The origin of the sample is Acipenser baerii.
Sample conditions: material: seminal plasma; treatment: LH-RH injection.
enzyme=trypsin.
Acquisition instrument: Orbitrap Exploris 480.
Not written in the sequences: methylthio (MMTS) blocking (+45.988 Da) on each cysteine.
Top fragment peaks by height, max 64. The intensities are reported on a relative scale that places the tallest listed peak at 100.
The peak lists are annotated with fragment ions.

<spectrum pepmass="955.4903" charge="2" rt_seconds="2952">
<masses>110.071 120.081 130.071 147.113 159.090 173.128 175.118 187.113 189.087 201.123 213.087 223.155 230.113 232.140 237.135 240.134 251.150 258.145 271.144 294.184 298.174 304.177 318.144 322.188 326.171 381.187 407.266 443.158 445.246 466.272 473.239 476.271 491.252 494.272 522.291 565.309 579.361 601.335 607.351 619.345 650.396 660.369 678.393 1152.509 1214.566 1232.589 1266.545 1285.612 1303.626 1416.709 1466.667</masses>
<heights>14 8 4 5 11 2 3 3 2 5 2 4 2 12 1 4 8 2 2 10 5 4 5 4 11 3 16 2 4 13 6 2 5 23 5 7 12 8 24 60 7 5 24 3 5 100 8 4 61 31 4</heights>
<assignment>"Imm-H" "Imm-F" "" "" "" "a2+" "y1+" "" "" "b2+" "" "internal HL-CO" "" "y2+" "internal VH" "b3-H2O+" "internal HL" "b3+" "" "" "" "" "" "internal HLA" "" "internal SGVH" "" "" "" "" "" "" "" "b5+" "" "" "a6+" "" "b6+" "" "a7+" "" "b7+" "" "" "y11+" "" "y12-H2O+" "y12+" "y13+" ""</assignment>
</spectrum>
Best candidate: LSGVHLAPGEFEVLNDGR
Posterior probability: 90%
Theoretical neutral mass: 1908.9694 Da
Mass error: -1.7 ppm
Bond coverage: 7 of 17
Protein: Pantetheinase-like (VNN1, A0AAD8GAN6)
Residues: 457-474